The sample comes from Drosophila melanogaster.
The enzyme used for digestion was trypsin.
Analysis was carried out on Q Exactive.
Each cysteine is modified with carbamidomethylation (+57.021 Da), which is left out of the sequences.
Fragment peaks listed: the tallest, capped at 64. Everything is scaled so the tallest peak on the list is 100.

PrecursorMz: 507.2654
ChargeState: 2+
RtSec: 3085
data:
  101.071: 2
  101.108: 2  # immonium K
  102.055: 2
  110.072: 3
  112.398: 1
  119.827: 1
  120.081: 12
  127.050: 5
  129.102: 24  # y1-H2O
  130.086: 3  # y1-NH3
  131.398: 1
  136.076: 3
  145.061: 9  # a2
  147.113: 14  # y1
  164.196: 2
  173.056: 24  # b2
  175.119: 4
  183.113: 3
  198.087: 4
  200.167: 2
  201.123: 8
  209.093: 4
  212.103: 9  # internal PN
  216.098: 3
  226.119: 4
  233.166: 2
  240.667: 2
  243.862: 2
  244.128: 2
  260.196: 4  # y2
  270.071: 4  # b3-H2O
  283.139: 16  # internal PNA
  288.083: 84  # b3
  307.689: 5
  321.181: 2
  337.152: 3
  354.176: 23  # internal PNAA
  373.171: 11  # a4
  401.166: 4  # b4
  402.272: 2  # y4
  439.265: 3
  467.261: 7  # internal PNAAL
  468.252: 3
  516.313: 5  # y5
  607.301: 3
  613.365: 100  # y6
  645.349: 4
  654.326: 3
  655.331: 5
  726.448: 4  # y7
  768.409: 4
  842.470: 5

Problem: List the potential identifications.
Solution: N(deam)GDLPNAALK
Chance of being right: 98%

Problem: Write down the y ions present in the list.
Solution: y1, y2, y4, y5, y6 and y7.

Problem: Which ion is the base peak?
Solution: The peak at m/z 613.365 belongs to y6, i.e. the last 6 residues (PNAALK), charge 1+.

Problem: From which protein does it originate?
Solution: Amino acid transporter transmembrane domain-containing protein (FBgn 52081, Q8IQF3), residues 327 to 336; it is shared, with other genes numbering 2.

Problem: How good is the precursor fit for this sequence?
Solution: With a calculated m/z of 507.2667, the error comes to -2.6 ppm.